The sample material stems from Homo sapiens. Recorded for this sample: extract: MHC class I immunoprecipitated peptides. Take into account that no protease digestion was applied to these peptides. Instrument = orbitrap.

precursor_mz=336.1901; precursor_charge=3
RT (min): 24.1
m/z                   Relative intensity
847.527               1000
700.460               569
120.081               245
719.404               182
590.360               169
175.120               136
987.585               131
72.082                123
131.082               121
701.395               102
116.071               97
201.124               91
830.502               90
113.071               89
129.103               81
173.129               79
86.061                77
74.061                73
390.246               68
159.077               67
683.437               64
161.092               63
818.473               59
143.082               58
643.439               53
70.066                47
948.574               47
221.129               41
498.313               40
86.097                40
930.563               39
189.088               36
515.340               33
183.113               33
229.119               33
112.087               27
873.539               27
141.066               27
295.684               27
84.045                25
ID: STVESLSKR 99%
Mods: none
Precursor error: +3.0 ppm
Share of listed intensity explained: 26%
Cleavages seen: 5 of 8
Stretches of unproven order: S1-T2, S5-L6, S7-K8
Ions assigned: 175.120 [y1]; 390.246 [y3]; 590.360 [y5]; 295.684 [y5^2+]; 719.404 [y6]; 818.473 [y7]; 189.088 [b2]; 701.395 [y6-18]; 161.092 [a2]; 72.082 [imm. V]; 74.061 [imm. T]; 84.045 [imm. E-18]; 86.097 [imm. L/I]; 112.087 [imm. R-17]